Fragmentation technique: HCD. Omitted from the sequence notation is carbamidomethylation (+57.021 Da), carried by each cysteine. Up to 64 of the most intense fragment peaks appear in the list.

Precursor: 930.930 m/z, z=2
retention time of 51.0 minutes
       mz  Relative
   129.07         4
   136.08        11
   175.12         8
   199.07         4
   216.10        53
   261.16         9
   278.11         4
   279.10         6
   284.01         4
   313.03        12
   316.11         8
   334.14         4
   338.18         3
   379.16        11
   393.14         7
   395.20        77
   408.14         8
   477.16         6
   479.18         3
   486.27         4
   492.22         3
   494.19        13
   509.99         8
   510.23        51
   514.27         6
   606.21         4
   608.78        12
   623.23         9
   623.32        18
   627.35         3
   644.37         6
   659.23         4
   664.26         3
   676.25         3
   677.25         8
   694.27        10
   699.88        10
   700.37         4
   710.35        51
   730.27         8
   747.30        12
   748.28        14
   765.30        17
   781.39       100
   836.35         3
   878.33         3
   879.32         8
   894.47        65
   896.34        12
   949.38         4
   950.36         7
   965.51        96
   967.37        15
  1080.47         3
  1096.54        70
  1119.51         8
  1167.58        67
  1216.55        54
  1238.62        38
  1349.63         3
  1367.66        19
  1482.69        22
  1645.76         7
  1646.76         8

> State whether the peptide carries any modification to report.
Yes, modified as follows: deamidation on N14.

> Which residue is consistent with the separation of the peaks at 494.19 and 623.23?
They sit 129.04 apart, and that matches glutamate (E) (residue mass 129.04).

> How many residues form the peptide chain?
17 amino acid residues.

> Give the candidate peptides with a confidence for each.
TNYDEAAMAIASLN(deam)GYR
Match confidence: 0.99

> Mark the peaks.
imm(Y) = 136.08, y1 = 175.12, b2-NH3 = 199.07, b2 = 216.10, int. NY = 278.11, int. YD = 279.10, int. DEA = 316.11, y2 = 338.18, b3 = 379.16, int. NYD = 393.14, y3 = 395.20, int. YDE = 408.14, b4-NH3 = 477.16, int. YDEA = 479.18, y4-H2O = 492.22, b4 = 494.19, y4 = 510.23, b5 = 623.23, y5 = 623.32, b6-H2O = 676.25, b6-NH3 = 677.25, b6 = 694.27, y6 = 710.35, b7-H2O = 747.30, b7-NH3 = 748.28, b7 = 765.30, y7 = 781.39, b8-H2O = 878.33, b8-NH3 = 879.32, y8 = 894.47, b9-H2O = 949.38, b9-NH3 = 950.36, y9 = 965.51, b10 = 1080.47, y10 = 1096.54, y11 = 1167.58, y12 = 1238.62, y13 = 1367.66, y14 = 1482.69, y15 = 1645.76, y15+i = 1646.76

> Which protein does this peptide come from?
ELAV-like protein 4 (ELAVL4, P26378), residues 351 to 367; it is shared, with other genes numbering 2.

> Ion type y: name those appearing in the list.
y1, y2, y3, y4, y5, y6, y7, y8, y9, y10, y11, y12, y13, y14 and y15.

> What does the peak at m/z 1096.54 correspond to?
m/z 1096.54: y10, the last 10 residues (MAIASLNGYR), charge 1+.

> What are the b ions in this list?
b2, b3, b4, b5, b6, b7 and b10.